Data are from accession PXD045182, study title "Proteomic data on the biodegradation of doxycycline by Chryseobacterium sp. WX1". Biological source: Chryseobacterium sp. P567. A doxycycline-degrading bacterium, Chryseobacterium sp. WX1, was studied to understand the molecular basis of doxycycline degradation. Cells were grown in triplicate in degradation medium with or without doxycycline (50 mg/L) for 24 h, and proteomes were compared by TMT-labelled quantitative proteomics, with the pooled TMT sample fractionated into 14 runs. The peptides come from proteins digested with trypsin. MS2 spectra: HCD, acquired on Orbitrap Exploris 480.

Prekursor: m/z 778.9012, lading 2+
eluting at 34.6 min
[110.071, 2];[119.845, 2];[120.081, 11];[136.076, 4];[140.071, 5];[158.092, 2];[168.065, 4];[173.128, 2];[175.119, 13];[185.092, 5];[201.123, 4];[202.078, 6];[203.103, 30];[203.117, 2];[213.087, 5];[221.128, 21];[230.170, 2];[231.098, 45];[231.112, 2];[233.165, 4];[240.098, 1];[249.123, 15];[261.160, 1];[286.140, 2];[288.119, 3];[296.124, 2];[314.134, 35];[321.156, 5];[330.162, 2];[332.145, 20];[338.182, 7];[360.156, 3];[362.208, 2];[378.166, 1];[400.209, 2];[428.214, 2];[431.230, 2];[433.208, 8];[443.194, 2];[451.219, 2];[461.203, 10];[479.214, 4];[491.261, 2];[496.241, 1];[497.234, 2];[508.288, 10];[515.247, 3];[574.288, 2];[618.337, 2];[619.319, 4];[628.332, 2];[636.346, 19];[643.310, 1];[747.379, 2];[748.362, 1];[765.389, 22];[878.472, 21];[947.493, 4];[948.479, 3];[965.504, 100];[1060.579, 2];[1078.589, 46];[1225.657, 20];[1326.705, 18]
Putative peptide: TETFISLEQGIYR (almost certain)
Modifications: none; Formula: C70H109N17O23; Mass error: -0.2 ppm; Cleavages seen: 10 of 12
Fragment matches: 175.119 y1, 338.182 y2, 508.288 y4, 636.346 y5, 765.389 y6, 878.472 y7, 965.504 y8, 1078.589 y9, 1225.657 y10, 1326.705 y11, 231.098 b2, 332.145 b3, 479.214 b4, 158.092 y1-NH3, 321.156 y2-NH3, 491.261 y4-NH3, 619.319 y5-NH3, 747.379 y6-H2O, 748.362 y6-NH3, 431.230 y7-NH3++, 947.493 y8-H2O, 948.479 y8-NH3, 1060.579 y9-H2O, 213.087 b2-H2O, 314.134 b3-H2O, 461.203 b4-H2O, 574.288 b5-H2O, 203.103 a2, 451.219 a4, 173.128 int. IS-CO, 201.123 int. IS, 221.128 int. TF-CO, 231.112 int. TF-H2O, 233.165 int. FI-CO, 249.123 int. TF, 261.160 int. FI, 360.156 int. ETF-H2O, 362.208 int. TFI, 378.166 int. ETF, 428.214 int. LEQG, 120.081 imm. F, 136.076 imm. Y